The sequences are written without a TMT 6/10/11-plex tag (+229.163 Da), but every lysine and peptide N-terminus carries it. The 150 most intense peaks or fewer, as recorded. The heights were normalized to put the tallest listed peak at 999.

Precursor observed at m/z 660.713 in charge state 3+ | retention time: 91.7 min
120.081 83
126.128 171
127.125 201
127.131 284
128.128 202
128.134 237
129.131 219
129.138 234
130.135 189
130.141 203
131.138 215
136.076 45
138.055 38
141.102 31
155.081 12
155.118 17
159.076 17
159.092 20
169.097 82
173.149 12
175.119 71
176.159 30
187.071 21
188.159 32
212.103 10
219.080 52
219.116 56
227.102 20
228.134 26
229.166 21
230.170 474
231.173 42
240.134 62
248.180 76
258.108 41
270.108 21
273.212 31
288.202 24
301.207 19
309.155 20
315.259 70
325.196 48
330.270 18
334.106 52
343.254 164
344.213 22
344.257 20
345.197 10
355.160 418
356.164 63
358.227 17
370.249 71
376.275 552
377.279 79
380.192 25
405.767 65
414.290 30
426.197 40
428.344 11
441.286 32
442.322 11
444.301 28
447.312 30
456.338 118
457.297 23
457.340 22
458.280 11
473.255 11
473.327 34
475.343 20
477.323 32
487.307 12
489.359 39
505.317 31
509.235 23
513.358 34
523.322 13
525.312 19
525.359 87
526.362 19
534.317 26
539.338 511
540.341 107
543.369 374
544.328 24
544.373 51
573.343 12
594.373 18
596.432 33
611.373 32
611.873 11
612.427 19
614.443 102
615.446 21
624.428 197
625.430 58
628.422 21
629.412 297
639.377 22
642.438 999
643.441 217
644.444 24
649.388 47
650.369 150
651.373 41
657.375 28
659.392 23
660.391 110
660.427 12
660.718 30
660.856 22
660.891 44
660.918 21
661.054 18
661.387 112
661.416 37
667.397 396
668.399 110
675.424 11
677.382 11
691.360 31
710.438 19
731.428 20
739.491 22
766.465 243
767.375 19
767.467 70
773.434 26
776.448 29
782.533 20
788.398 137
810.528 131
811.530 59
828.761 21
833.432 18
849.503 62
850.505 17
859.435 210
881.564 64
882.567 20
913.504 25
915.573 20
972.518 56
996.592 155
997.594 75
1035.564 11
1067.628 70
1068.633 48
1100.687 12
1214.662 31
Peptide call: LLSVPAADAM(ox)VQYK
Posterior probability: 99%
Close rivals: none
Elemental formula: C84[13C]8H152N18[15N]2O25S | Precursor neutral mass: 1979.117 Da
Interpreted peaks: b4 at 642.438, y1 at 376.275, y2 at 539.338, intact tag at 230.170, int. PAAD at 355.160, y3 at 667.397, b3 at 543.369, reporter ion at 127.131, y4 at 766.465, reporter ion at 128.134, reporter ion at 129.138, reporter ion at 129.131, b4 M+1 at 643.441, reporter ion at 131.138, reporter ion at 130.141, reporter ion at 128.128, reporter ion at 127.125, b4-H2O at 624.428, reporter ion at 130.135, reporter ion at 126.128, b1 at 343.254, b8 at 996.592, y3-NH3 at 650.369, b6 at 810.528, b2 at 456.338, y3 M+1 at 668.399, y2 M+1 at 540.341, a4 at 614.443, b3-H2O at 525.359, int. PA at 169.097, y1 M+1 at 377.279, b8 M+1 at 997.594, b9 at 1067.628, a1 at 315.259, y4 M+1 at 767.467, b7 at 881.564, int. PAAD M+1 at 356.164, y5-CH4SO at 849.503, int. PAA at 240.134, b6 M+1 at 811.530, b4-H2O M+1 at 625.430, int. DAM(ox) at 334.106, int. AM(ox) at 219.080, b3 M+1 at 544.373, b9 M+1 at 1068.633, y3-H2O at 649.388, immonium Y at 136.076, intact tag M+1 at 231.173, int. AAD at 258.108, y3-NH3 M+1 at 651.373, int. PAADA at 426.197, int. PA-CO at 141.102, b10 at 1214.662, int. VQ at 228.134, y5 at 913.504, b4 M+2 at 644.444, parent-CH4SO 3+ at 639.377, b5 at 739.491, b2 M+1 at 457.340, int. AD at 187.071, a4 M+1 at 615.446, a6 at 782.533, b1 M+1 at 344.257, b7 M+1 at 882.567, b3-H2O M+1 at 526.362, int. AD-CO at 159.076, y5-CH4SO M+1 at 850.505, y7-CH4SO at 1035.564, a2 at 428.344

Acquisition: Organism(s): Drosophila melanogaster. The sample: run type: fraction series; strain: w1118; material: thorax (skeletal muscle), male; mixed conditions: age 1 week and 8 weeks; fraction: 10. Protein cleavage by trypsin. MS instrument: Orbitrap Fusion | fragmentation: HCD.